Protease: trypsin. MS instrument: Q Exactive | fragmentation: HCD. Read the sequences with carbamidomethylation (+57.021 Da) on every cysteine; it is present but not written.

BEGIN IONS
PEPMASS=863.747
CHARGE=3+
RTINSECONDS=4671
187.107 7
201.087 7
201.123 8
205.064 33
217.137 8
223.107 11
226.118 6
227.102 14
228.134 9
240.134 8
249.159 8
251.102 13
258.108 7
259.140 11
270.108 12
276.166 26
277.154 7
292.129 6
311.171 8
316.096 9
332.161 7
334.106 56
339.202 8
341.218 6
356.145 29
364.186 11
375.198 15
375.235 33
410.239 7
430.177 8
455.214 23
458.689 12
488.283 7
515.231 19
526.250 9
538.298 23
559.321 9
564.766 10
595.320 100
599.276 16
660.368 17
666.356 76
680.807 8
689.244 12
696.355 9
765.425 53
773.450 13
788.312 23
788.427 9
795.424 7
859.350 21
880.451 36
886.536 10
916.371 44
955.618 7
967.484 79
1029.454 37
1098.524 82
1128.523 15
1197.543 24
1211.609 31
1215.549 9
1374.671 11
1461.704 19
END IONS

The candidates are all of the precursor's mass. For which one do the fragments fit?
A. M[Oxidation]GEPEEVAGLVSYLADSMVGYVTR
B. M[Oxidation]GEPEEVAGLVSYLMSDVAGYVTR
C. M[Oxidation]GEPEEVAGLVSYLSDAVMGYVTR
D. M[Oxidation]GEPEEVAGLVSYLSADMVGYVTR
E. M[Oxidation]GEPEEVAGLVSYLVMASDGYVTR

B; M[Oxidation]GEPEEVAGLVSYLMSDVAGYVTR. Totals of matched b and y ions: 17 for A, 21 for B, 17 for C, 17 for D and 17 for E.

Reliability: 99%
Peak assignments: 276.166 y2, 375.235 y3, 538.298 y4, 595.320 y5, 666.356 y6, 765.425 y7, 880.451 y8, 967.484 y9, 1098.524 y10, 1211.609 y11, 1374.671 y12, 1461.704 y13, 205.064 b2, 334.106 b3, 689.244 b6, 788.312 b7, 859.350 b8, 916.371 b9, 1029.454 b10, 1128.523 b11, 1215.549 b12, 259.140 y2-NH3, 270.108 b3-CH4SO, 316.096 b3-H2O, 1197.543 b12-H2O, 187.107 int(VS), 201.123 int(VT), 223.107 int(SY-CO), 227.102 int(EP), 228.134 int(VAG), 249.159 int(YL-CO), 251.102 int(SY), 277.154 int(YL), 292.129 int(AGY), 332.161 int(LMS), 341.218 int(VAGL), 356.145 int(EPE), 364.186 int(SYL), 455.214 int(PEEV), 526.250 int(PEEVA)